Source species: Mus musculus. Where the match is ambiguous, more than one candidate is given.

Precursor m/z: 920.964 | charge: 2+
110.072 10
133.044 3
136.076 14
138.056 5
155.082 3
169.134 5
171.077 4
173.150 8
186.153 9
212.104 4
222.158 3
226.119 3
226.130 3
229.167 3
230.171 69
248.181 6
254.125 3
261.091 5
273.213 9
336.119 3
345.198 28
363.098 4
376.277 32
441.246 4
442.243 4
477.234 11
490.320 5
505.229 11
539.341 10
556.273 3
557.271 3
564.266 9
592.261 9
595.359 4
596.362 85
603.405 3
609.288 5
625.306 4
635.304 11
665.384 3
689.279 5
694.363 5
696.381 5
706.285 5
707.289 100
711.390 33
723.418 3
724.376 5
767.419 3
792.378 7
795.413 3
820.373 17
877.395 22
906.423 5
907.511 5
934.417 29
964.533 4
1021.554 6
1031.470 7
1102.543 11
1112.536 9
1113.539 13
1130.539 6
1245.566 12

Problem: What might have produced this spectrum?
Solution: [+229.1629]-N[+0.9840]C[+57.0215]SDLGGPVN[+0.9840]GYK[+229.1629] (confident)

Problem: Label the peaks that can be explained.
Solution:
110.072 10 ?
133.044 3 C(cam) immonium
136.076 14 Y immonium
138.056 5 ?
155.082 3 int. GP
169.134 5 ?
171.077 4 ?
173.150 8 ?
186.153 9 ?
212.104 4 int. GGP
222.158 3 ?
226.119 3 ?
226.130 3 ?
229.167 3 ?
230.171 69 intact tag
248.181 6 ?
254.125 3 ?
261.091 5 ?
273.213 9 ?
336.119 3 int. N[+0.9840]GY
345.198 28 b1
363.098 4 int. C[+57.0215]SD
376.277 32 y1
441.246 4 ?
442.243 4 ?
477.234 11 a2
490.320 5 ?
505.229 11 b2
539.341 10 y2
556.273 3 ?
557.271 3 ?
564.266 9 a3
592.261 9 b3
595.359 4 ?
596.362 85 y3
603.405 3 ?
609.288 5 ?
625.306 4 ?
635.304 11 ?
665.384 3 ?
689.279 5 b4-H2O
694.363 5 y4-NH3
696.381 5 ?
706.285 5 ?
707.289 100 b4
711.390 33 y4
723.418 3 ?
724.376 5 ?
767.419 3 ?
792.378 7 a5
795.413 3 ?
820.373 17 b5
877.395 22 b6
906.423 5 a7
907.511 5 y6
934.417 29 b7
964.533 4 y7
1021.554 6 y8
1031.470 7 b8
1102.543 11 a9
1112.536 9 b9-H2O
1113.539 13 ?
1130.539 6 b9
1245.566 12 b10

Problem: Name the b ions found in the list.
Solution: b1, b2, b3, b4, b5, b6, b7, b8, b9 and b10.